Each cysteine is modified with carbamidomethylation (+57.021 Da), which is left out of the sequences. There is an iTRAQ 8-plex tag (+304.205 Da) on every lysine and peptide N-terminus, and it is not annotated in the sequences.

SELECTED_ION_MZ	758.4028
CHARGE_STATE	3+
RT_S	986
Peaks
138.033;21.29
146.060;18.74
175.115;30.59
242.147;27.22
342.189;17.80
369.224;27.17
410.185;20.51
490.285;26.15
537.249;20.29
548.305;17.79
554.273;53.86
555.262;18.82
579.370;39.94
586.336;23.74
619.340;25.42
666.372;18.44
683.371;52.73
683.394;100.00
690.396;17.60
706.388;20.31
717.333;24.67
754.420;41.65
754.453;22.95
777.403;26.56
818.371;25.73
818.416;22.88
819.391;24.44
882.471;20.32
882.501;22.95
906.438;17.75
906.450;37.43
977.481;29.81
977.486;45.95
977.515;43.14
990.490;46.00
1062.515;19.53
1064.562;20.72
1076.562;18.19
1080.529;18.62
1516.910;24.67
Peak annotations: 586.336 (y5), 683.394 (y6), 342.189 (y6++), 754.420 (y7), 882.471 (y8), 490.285 (b2), 619.340 (b3), 777.403 (b5), 906.450 (b6), 977.486 (b7), 1076.562 (b8)
Putative peptide: NAESAEAVDSLQAPPVTNR
Match confidence: high
Modifications: only the fixed ones
Matched intensity: 33%
Bond coverage: 10 of 18
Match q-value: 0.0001
Precursor neutral mass: 2272.187 Da
Order not shown by the fragments: N1-A2, S4-A5, D9-L11, P15-R19

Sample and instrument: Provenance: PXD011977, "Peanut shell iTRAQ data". The sample was sourced from Arachis hypogaea. For digestion, trypsin was used. Instrument = TripleTOF 5600.